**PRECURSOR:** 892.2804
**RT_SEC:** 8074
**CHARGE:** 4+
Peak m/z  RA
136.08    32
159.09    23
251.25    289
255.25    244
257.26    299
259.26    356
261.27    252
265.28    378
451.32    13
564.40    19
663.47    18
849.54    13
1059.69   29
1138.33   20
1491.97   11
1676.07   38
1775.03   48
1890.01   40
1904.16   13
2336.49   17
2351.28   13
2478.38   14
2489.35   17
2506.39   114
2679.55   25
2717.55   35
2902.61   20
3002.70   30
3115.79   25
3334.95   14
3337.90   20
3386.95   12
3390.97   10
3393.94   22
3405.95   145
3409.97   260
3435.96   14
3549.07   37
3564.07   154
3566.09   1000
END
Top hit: [+304.2071]-SGYINYLDK[+304.2071]NNPSK[+304.2071]PLWVIK[+304.2071]
How sure: 90%
Alternatives: none in contention
Modifications: a TMTpro tag on the N-terminus, a TMTpro tag on K9, a TMTpro tag on K14 and a TMTpro tag on K20; Formula: C142[13C]28H269N31[15N]8O42; Monoisotopic mass: 3565.0815 Da; Error: +3.1 ppm; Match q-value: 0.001; Peptide ends: one end was not made by the enzyme
Assignments: 3566.09 (prec); 1676.07 (y9); 2717.55 (b16); 136.08 (Imm-Y); 3002.70 (b18); 1059.69 (y6); 3115.79 (b19); 159.09 (Imm-W); 564.40 (y2); 663.47 (y3); 2336.49 (y12); 2489.35 (b14-H2O); 1904.16 (y11); 849.54 (y4); 451.32 (y1); 1491.97 (y7)

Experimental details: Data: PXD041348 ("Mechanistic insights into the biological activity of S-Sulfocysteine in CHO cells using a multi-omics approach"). The biological material was derived from Cricetulus griseus. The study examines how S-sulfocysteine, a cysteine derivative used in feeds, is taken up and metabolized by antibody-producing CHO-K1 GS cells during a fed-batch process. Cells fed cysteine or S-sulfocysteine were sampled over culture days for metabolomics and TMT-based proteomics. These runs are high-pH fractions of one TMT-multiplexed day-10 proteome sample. Conditions of this sample: run type: fraction series; strain: CHO-K1 GS; material: cells; extract: tryptic peptides, high pH reversed-phase fraction; fraction: fraction 4. Protease used: trypsin. Mass spectrometer: timsTOF Pro.